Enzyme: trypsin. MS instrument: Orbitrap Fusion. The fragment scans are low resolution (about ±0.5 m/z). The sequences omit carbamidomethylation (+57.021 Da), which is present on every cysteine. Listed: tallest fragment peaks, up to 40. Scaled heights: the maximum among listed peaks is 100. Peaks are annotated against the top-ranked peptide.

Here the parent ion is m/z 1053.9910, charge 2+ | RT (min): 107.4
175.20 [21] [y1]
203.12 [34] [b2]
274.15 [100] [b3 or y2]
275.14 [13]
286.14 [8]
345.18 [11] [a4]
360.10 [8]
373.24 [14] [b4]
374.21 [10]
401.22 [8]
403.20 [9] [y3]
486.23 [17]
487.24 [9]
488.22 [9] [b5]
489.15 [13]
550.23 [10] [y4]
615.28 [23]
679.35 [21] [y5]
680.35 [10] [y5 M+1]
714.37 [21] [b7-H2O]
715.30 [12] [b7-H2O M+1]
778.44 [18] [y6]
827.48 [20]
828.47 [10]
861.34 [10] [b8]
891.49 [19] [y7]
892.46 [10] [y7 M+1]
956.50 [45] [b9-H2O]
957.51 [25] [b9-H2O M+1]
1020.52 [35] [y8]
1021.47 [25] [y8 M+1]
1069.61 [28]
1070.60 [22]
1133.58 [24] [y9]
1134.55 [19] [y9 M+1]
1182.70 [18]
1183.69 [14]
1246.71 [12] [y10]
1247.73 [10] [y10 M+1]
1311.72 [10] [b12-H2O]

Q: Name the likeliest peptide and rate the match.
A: SDAVDDEELIELVEM[Oxidation]EVR (0.98)

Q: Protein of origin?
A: Elongation factor Tu (tuf, A0QS98), residues 140 to 157.

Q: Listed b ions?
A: b2, b4, b5 and b8.

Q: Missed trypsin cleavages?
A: None.